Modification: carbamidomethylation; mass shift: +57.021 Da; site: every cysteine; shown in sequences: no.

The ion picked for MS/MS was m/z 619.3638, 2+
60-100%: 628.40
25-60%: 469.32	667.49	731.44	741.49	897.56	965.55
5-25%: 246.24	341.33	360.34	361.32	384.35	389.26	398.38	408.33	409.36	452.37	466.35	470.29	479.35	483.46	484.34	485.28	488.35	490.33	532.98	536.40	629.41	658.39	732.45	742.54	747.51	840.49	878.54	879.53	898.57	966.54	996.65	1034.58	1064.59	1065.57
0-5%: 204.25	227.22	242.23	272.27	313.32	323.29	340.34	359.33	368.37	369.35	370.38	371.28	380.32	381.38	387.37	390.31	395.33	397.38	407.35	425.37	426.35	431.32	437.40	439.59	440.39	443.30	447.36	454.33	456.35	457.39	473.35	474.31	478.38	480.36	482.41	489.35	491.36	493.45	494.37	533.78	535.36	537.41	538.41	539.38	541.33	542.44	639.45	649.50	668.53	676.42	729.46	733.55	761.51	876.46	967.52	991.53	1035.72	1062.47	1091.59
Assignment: GAIVGVIGPNGVGK [high]
Mods: none
Calculated mass: 1236.7190 Da
Backbone bonds with an ion: 10 of 13
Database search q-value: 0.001
Species: Bdellovibrio bacteriovorus
Observed mass: 1236.713 Da
Residues whose order the peaks leave open: G1-I3, G11-V12
Marked peaks: 204.25 y2, 242.23 b3, 313.32 a4, 323.29 b4-H2O, 341.33 b4, 360.34 y4, 380.32 b5-H2O, 398.38 b5, 456.35 y5-H2O, 469.32 a6, 474.31 y5, 479.35 b6-H2O, 628.40 y7, 629.41 y7+i, 649.50 b8-H2O, 667.49 b8, 668.53 b8+i, 741.49 y8, 742.54 y8+i, 840.49 y9, 878.54 b10, 897.56 y10, 898.57 y10+i, 996.65 y11, 1034.58 b12, 1035.72 b12+i, 1091.59 b13

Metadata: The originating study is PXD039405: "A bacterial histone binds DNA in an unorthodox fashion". Sample conditions: organism: Bdellovibrio bacteriovorus; material: cells; extract: sucrose gradient top fraction (soluble cytosolic proteins); method: LTQ Orbitrap Velos, CID, 120 min stepped gradient. Digestion protease: trypsin. Precursors were fragmented using CID. Fragment m/z values are accurate only to about 0.5.